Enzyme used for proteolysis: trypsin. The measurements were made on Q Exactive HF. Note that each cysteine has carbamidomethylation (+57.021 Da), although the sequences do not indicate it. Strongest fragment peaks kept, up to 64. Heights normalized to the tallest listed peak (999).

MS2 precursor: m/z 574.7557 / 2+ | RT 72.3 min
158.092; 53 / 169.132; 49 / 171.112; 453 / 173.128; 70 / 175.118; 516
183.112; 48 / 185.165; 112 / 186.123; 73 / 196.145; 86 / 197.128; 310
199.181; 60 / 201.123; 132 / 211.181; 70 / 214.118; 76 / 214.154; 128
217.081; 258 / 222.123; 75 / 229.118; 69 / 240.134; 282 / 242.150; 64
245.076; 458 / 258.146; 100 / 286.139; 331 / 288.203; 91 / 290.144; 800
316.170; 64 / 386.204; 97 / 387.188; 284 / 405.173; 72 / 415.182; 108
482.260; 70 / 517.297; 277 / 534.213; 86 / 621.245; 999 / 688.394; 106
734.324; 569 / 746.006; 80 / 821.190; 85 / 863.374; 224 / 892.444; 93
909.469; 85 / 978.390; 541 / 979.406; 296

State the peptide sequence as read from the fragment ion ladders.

Converting the precursor at m/z 574.7557 (2+) to neutral mass gives 1147.497 Da.

The y series goes from the C-terminus, and its starting value is water plus a proton (19.018):
y1 175.118: +156.100 = R
y2 290.144: +115.026 = D
y3 405.173: +115.029 = D
y4 534.213: +129.040 = E
y5 621.245: +87.032 = S
y6 734.324: +113.079 = L/I
y7 863.374: +129.050 = E
y8 978.390: +115.016 = D
Subtracting the last y ion from MH+: 170.11 = a gap that may be A + V, or G + L/I (this step gives no order)

b ladder, read from the N-terminal end, beginning with a proton (1.007):
b2 171.112: +170.105 = a gap that may be A + V, or G + L/I (this step gives no order)
b3 286.139: +115.027 = D
b4 415.182: +129.043 = E

Combined: {170.105}DELSEDDR. These steps give only the mass of each gap. Mass does not tell L from I, so L stands for either.

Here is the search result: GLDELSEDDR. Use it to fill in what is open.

Gap 170.105 -> GL (170.106)
Total: 1147.499 Da calculated, 1147.497 Da from the precursor.

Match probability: 0.99
Matched peaks:
y1-NH3	158.092
b2	171.112
internal-LS-CO	173.128
y1	175.118
internal-LS-H2O	183.112
internal-LS	201.123
internal-SE	217.081
internal-LD	229.118
internal-DE	245.076
a3	258.146
b3	286.139
y2	290.144
a4	387.188
y3	405.173
b4	415.182
y4	534.213
y5	621.245
y6	734.324
y7	863.374
y8	978.390